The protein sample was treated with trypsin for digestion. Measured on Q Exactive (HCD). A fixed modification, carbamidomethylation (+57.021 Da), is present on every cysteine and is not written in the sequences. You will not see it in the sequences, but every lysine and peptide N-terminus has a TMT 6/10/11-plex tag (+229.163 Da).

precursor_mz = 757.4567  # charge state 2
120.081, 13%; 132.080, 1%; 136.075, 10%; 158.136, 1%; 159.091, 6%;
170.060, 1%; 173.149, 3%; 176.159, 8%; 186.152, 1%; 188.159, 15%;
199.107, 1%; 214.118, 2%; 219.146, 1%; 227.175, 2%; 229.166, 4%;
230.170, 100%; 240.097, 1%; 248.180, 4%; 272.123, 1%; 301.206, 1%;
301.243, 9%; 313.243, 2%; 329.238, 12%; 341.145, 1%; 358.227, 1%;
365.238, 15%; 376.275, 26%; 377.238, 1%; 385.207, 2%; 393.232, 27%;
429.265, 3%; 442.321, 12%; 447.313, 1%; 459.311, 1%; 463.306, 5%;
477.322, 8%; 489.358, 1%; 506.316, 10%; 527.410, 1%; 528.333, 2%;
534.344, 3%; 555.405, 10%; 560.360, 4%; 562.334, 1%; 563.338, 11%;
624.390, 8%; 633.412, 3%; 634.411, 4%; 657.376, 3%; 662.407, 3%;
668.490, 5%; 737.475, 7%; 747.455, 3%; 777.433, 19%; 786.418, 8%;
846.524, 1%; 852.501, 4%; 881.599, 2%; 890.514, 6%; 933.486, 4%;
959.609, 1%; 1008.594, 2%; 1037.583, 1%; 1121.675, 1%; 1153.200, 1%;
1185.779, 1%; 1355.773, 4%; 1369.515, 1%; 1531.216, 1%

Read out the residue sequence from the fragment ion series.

A neutral mass of 1512.899 Da follows from the precursor at m/z 757.4567 with charge 2+.

y series, C-terminal residue first, counted from water plus a proton (19.018):
y1 376.275: +357.257 = K(+229.16)
y2 477.322: +101.047 = T
y3 624.390: +147.068 = F
y4 737.475: +113.085 = L/I
y5 852.501: +115.026 = D
y ion 1008.594: +156.093 = a gap that fits R, or G + V (order open)
y ion 1121.675: +113.081 = L/I
The gap from the last y ion to the whole peptide (MH+) is 392.23, which corresponds to Y with the terminal +229.16

Series: b; read from: N-terminus; start: a proton (1.007):
b1 393.232: +392.225 = Y with the terminal +229.16
b2 506.316: +113.084 = L/I
b3 563.338: +57.022 = G
b4 662.407: +99.069 = V
b5 777.433: +115.026 = D
b6 890.514: +113.081 = L/I
b7 1037.583: +147.069 = F
MH+ less water exceeds the last b ion by 458.31, corresponding to a gap that fits K(+229.16) + T (order open)

The spectrum is assigned to YLGVDLFTK, calculated mass 1512.896 Da. The mass differences alone cannot distinguish L from I.

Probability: 0.99
Interpreted peaks: 230.17 = tag ion; 393.23 = b1; 376.28 = y1; 777.43 = b5; 365.24 = a1; 120.08 = Imm-F; 563.34 = b3; 136.08 = Imm-Y; 506.32 = b2; 624.39 = y3; 477.32 = y2; 737.48 = y4; 890.51 = b6; 634.41 = a4; 852.50 = y5; 662.41 = b4; 1008.59 = y7; 385.21 = LGVD internal; 272.12 = GVD internal; 1037.58 = b7; 1121.68 = y8; 459.31 = y2-H2O